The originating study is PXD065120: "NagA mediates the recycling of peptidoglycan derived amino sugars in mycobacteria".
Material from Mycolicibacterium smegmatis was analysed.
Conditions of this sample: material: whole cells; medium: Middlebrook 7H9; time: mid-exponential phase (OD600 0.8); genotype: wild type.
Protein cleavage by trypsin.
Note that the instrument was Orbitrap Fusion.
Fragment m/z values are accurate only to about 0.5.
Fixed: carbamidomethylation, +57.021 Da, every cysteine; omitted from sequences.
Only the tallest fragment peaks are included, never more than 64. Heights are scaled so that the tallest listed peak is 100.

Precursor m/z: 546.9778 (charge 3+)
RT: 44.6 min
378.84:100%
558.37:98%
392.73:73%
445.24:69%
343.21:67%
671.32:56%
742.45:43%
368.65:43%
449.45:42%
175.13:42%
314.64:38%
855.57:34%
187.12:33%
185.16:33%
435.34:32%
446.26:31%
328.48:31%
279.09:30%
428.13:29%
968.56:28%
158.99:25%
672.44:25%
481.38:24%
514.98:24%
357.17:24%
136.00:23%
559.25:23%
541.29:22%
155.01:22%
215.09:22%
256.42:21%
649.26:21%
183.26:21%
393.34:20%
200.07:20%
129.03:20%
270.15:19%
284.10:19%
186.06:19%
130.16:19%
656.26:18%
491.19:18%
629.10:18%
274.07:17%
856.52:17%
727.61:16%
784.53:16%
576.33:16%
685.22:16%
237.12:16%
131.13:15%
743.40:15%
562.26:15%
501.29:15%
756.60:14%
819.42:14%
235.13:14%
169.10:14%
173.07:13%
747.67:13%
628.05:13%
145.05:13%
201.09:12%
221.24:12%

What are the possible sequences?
{"GAPHAHNVLAILAAQR": "99%"}

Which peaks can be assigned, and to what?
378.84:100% [unknown]
558.37:98% [y(5)+]
392.73:73% [b(8)++]
445.24:69% [y(4)+]
343.21:67% [b(7)++]
671.32:56% [y(6)+]
742.45:43% [y(7)+]
368.65:43% [unknown]
449.45:42% [b(9)++]
175.13:42% [y(1)+]
314.64:38% [unknown]
855.57:34% [y(8)+]
187.12:33% [unknown]
185.16:33% [unknown]
435.34:32% [unknown]
446.26:31% [unknown]
328.48:31% [unknown]
279.09:30% [unknown]
428.13:29% [y(8)++ or y(4)-NH3+]
968.56:28% [b(10)+]
158.99:25% [unknown]
672.44:25% [y(6)+ iso1]
481.38:24% [unknown]
514.98:24% [unknown]
357.17:24% [y(3)-NH3+]
136.00:23% [unknown]
559.25:23% [y(5)+ iso1]
541.29:22% [unknown]
155.01:22% [unknown]
215.09:22% [unknown]
256.42:21% [unknown]
649.26:21% [unknown]
183.26:21% [unknown]
393.34:20% [unknown]
200.07:20% [unknown]
129.03:20% [b(2)+]
270.15:19% [unknown]
284.10:19% [unknown]
186.06:19% [unknown]
130.16:19% [unknown]
656.26:18% [unknown]
491.19:18% [unknown]
629.10:18% [unknown]
274.07:17% [unknown]
856.52:17% [y(8)+ iso1]
727.61:16% [unknown]
784.53:16% [b(8)+]
576.33:16% [unknown]
685.22:16% [b(7)+]
237.12:16% [unknown]
131.13:15% [unknown]
743.40:15% [y(7)+ iso1]
562.26:15% [unknown]
501.29:15% [unknown]
756.60:14% [unknown]
819.42:14% [unknown]
235.13:14% [unknown]
169.10:14% [unknown]
173.07:13% [unknown]
747.67:13% [unknown]
628.05:13% [unknown]
145.05:13% [unknown]
201.09:12% [unknown]
221.24:12% [unknown]

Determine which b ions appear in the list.
b2, b7, b8, b9 and b10.